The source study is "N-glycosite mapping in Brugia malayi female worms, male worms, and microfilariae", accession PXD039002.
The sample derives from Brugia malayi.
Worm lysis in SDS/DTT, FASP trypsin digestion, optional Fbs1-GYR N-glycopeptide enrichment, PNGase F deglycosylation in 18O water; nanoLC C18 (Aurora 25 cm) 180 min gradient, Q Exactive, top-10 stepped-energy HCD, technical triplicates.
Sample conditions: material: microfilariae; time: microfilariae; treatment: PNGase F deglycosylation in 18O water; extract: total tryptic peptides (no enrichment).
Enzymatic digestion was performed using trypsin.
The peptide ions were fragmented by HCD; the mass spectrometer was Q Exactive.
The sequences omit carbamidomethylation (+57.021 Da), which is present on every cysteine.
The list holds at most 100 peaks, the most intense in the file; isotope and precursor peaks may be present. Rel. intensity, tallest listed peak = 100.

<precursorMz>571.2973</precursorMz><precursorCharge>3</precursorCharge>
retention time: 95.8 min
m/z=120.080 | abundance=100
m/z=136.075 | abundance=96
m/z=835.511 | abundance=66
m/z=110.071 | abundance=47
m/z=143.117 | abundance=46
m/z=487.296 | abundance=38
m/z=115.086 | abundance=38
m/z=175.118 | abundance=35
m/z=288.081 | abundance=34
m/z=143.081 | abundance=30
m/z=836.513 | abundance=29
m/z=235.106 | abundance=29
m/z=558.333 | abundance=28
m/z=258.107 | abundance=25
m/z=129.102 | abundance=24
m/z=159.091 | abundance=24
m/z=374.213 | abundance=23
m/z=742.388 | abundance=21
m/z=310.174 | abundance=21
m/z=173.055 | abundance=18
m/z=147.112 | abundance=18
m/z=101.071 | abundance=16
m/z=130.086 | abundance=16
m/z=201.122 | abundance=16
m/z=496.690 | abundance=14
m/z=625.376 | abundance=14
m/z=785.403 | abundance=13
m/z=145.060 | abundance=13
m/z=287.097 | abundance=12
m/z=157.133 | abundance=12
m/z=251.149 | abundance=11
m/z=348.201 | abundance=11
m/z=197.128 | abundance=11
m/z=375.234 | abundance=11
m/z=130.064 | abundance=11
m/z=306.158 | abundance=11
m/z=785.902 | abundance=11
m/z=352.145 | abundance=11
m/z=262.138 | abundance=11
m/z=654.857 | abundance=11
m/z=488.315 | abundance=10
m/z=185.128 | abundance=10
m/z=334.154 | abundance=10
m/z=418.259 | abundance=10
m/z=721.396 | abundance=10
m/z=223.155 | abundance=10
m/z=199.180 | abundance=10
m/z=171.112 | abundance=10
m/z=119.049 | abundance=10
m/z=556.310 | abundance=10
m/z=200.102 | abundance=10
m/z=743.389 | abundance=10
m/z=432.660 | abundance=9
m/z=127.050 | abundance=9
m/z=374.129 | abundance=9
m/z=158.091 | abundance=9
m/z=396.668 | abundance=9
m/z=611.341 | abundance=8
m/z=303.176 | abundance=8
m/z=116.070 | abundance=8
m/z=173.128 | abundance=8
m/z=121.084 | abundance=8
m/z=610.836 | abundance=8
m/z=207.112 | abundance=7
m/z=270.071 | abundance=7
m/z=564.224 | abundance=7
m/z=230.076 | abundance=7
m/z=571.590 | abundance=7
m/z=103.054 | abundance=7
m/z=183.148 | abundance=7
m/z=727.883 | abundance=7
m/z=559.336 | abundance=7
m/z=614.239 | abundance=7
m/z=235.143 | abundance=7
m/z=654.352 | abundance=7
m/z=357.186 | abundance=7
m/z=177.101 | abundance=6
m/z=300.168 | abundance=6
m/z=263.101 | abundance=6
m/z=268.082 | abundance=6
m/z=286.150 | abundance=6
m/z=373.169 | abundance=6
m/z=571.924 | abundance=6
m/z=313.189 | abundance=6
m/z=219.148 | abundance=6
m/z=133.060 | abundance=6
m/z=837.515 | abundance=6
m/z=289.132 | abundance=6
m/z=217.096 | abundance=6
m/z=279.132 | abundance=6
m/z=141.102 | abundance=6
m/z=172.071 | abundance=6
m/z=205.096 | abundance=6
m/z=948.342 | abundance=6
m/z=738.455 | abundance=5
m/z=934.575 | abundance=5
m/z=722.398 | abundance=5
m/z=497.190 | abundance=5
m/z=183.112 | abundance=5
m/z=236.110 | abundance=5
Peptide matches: {"AADFSGNDVPLHISIR": "99%"}
PTMs: none; Chemical formula: C75H118N22O24; Precursor mass error: +0.7 ppm; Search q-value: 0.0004; Species: Brugia malayi; Order taken from the database: G6-D8, S14-I15
Annotated peaks: 175.12 (y1); 375.23 (y3); 488.32 (y4); 625.38 (y5); 313.19 (y5++); 738.46 (y6); 835.51 (y7); 418.26 (y7++); 934.58 (y8); 610.84 (y11++); 654.35 (y12++); 727.88 (y13++); 785.40 (y14++); 143.08 (b2); 258.11 (b3); 158.09 (y1-NH3); 115.09 (a2); 287.10 (internal-GND); 348.20 (internal-PLH); 374.13 (internal-SGND); 110.07 (imm. H); 120.08 (imm. F); 121.08 (imm. F isotope); 611.34 (y11++ isotope); 785.90 (y14++ isotope); 836.51 (y7 isotope); 837.52 (y7 2nd isotope)